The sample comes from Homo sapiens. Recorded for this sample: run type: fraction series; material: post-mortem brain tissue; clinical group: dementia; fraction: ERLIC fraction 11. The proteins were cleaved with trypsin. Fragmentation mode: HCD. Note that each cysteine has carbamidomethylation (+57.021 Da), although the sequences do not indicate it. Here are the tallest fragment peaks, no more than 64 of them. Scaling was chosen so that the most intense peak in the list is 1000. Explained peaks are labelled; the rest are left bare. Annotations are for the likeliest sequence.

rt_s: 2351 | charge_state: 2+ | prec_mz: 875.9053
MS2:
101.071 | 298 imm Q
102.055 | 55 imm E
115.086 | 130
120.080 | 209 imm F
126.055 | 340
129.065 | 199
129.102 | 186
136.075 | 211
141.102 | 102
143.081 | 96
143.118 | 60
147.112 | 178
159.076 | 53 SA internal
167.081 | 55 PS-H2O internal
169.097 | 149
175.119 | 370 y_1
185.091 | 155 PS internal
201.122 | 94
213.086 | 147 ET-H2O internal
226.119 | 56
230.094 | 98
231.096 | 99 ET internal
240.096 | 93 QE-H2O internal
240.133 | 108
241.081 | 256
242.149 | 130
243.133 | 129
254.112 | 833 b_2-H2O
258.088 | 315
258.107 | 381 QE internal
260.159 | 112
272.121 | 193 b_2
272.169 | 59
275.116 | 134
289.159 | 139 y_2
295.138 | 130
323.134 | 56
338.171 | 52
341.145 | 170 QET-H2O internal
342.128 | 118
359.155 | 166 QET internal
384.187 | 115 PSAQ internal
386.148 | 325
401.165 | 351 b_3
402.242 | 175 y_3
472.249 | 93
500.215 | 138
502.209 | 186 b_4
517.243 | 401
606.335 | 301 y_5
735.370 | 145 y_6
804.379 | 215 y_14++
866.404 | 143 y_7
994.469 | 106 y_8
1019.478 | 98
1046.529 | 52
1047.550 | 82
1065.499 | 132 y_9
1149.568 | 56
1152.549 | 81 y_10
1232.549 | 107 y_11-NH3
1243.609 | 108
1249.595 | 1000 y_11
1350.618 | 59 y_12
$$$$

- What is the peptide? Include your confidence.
  [Acetyl]-TQETPSAQMEGFLNR 99%

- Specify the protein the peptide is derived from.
  Spectrin beta chain, non-erythrocytic 1 (SPTBN1, Q01082), residues 2192 to 2206.

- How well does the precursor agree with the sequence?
  The m/z should be 875.9069 in theory, so the error is -1.8 ppm.

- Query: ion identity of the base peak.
  The identity of the m/z 1249.595 peak is y_11: the last 11 residues (PSAQMEGFLNR), charge 1+.

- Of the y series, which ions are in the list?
  y1, y2, y3, y5, y6, y7, y8, y9, y10, y11, y12 and y14.